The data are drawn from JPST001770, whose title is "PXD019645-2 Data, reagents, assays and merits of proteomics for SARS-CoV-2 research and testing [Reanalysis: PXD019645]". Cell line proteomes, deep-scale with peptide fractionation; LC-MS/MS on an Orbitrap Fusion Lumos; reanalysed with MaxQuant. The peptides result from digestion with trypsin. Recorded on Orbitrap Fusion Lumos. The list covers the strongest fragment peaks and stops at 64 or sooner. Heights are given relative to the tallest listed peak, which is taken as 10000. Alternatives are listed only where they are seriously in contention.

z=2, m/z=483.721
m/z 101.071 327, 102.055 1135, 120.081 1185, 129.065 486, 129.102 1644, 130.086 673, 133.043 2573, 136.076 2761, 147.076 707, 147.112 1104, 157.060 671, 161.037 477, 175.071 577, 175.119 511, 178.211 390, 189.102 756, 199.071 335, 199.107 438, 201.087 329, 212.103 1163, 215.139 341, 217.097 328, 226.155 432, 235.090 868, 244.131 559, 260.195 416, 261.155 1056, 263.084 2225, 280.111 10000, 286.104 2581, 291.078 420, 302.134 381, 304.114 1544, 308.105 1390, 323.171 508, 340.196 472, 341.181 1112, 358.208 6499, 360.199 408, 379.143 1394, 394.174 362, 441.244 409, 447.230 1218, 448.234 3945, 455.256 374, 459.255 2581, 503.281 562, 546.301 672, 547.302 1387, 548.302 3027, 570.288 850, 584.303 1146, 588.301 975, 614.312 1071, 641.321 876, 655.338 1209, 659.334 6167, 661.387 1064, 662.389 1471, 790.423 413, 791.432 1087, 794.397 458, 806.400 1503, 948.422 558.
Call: C(+57.02)FAETPNK, probability 0.99
Modifications: carbamidomethylation on C1; Theoretical neutral mass: 965.4277 Da; Bonds covered: 7 of 7; Order not shown by the fragments: none
Interpreted peaks:
280.111 → a2
358.208 → y3
659.334 → y6
459.255 → y4
133.043 → a1
129.102 → y1-H2O
806.400 → y7
379.143 → b3
308.105 → b2
120.081 → imm. F
212.103 → int PN
102.055 → imm. E
341.181 → y3-NH3
147.112 → y1
261.155 → y2
588.301 → y5
641.321 → y6-H2O
570.288 → y5-H2O
130.086 → y1-NH3
244.131 → y2-NH3
340.196 → y3-H2O
199.107 → int TP
441.244 → y4-H2O
302.134 → int AET
201.087 → int AE